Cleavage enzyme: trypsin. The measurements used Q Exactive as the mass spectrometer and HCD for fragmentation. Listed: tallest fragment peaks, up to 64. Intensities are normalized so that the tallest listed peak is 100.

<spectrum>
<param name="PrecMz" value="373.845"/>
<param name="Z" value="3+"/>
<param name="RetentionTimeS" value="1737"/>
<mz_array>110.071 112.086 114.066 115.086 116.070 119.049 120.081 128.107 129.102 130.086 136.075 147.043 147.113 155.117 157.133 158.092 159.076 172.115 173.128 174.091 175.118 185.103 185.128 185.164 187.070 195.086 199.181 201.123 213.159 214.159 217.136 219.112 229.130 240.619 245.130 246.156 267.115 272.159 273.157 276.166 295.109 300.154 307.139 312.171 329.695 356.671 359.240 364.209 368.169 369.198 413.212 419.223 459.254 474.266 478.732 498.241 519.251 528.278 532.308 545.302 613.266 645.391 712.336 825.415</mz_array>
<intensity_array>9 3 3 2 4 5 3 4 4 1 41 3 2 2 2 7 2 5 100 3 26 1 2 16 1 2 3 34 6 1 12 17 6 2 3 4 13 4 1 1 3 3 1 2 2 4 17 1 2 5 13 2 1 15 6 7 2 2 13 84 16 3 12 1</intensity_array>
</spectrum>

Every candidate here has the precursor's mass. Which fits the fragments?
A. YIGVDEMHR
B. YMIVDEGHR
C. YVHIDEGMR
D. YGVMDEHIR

(B)
Matched b and y ions stand at 2 for A, 12 for B, 2 for C and 2 for D.

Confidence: 0.99
Annotation:
110.07 → H immonium
112.09 → R-NH3 immonium
136.08 → Y immonium
158.09 → y1-NH3+
175.12 → y1+
185.10 → y3++
240.62 → y4-H2O++
267.12 → a2+
295.11 → b2+
307.14 → y5++
356.67 → y6++
368.17 → p-NH3+++
369.20 → y3+
413.21 → y7++
478.73 → y8++
498.24 → y4+
613.27 → y5+
712.34 → y6+
825.42 → y7+